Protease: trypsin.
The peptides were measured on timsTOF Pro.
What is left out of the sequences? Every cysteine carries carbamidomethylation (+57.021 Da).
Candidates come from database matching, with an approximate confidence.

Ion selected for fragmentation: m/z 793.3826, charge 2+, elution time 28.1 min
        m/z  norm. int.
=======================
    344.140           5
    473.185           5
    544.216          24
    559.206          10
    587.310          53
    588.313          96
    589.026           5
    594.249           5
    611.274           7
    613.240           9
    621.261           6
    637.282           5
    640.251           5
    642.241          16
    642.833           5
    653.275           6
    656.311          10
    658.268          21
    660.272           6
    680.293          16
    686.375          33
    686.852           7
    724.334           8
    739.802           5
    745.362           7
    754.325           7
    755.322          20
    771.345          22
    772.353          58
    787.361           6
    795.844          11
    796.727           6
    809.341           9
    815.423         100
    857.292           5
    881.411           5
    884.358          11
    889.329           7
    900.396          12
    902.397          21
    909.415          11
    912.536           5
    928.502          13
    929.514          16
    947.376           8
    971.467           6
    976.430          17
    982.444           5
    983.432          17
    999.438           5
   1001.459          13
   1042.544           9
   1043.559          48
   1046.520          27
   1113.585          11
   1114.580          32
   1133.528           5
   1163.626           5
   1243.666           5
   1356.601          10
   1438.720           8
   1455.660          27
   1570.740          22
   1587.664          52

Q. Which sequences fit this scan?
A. {"DVEEANIEVPVTDR": "very high"}

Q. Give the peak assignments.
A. 815.423 = y7; 587.310 = y5; 686.375 = y6; 544.216 = b5; 771.345 = b7; 658.268 = b6; 928.502 = y8; 900.396 = b8; 1113.585 = y10; 1042.544 = y9; 754.325 = b7-NH3; 640.251 = b6-H2O; 982.444 = b9-NH3; 344.140 = b3; 999.438 = b9; 473.185 = b4